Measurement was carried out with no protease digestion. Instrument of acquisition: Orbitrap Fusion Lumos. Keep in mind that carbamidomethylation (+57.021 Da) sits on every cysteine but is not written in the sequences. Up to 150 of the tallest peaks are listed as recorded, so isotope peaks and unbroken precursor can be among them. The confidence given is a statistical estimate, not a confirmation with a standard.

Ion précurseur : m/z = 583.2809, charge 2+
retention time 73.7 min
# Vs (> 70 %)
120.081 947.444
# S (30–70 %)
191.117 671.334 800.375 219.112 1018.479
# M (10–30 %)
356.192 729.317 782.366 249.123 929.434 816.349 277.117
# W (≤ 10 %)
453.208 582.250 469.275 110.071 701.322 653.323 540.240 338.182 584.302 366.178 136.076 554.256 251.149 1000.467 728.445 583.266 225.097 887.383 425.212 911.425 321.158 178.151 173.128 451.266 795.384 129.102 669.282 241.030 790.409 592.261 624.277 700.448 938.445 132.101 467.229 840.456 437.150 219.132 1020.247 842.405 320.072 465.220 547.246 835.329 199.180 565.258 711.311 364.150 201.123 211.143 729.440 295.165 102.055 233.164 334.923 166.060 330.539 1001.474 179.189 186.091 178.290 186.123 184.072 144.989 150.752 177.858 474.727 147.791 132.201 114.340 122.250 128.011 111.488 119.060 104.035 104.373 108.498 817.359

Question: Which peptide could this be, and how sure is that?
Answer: FAFESDLHSL [99%]

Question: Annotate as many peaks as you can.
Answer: y1 +L (132.101) | y2 +S (219.132) | y3 +H (356.192) | y4 +L (469.275) | y6 +SD (671.334) | y7 +E (800.375) | y8 +F (947.444) | y9 +A (1018.479) | b2 +FA (219.112) | b3 +F (366.178) | y2-H2O (201.123) | y4-H2O (451.266) | y6-H2O (653.323) | y7-H2O (782.366) | y8-H2O (929.434) | y8-H2O^2 (465.220) | y9-H2O (1000.467) | a2 (191.117) | a3 (338.182) | HS internal (225.097) | FE-CO internal (249.123) | LH internal (251.149) | FE internal (277.117) | FES internal (364.150) | SDLH internal (453.208) | Imm-E (102.055) | Imm-H (110.071) | Imm-F (120.081) | y9-H2O+i (1001.474)